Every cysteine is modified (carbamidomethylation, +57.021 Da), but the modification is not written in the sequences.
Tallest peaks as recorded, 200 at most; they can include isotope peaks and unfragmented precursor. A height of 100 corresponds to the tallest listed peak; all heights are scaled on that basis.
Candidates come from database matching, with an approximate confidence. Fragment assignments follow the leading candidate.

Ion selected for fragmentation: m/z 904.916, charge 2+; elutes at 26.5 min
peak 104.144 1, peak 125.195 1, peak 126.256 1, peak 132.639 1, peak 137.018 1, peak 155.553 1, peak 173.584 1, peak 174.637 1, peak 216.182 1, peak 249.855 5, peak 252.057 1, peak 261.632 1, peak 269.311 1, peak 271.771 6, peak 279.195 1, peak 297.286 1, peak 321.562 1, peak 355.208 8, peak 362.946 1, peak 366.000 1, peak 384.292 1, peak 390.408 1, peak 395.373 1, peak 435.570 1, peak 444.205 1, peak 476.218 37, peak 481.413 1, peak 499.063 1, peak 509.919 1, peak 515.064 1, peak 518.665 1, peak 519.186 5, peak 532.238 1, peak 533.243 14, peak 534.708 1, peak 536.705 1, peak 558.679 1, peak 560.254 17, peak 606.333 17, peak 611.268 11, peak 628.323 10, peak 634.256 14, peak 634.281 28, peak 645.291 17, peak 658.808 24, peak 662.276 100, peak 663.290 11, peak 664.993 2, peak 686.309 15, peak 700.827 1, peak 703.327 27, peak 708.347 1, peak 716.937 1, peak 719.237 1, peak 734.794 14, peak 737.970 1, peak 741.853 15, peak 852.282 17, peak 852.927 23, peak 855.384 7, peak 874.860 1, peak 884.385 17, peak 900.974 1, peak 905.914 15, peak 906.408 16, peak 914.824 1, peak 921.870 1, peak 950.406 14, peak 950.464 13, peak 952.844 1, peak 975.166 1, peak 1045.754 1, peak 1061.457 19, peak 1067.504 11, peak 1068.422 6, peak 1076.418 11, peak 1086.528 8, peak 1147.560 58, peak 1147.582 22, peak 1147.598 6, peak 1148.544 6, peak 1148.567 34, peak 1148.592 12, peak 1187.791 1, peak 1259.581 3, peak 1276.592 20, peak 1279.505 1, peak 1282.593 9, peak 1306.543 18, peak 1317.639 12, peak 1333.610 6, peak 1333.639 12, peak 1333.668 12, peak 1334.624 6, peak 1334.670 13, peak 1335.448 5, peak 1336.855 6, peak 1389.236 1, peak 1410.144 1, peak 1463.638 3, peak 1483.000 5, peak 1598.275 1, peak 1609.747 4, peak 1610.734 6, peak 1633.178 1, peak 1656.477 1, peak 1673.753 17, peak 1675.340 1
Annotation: no assignments
Peptide matches: not identified
Measured neutral mass: 1807.817 Da

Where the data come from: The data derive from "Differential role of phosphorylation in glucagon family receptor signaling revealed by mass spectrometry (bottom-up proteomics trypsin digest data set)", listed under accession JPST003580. The biological source of the sample is Homo sapiens. Protease: trypsin.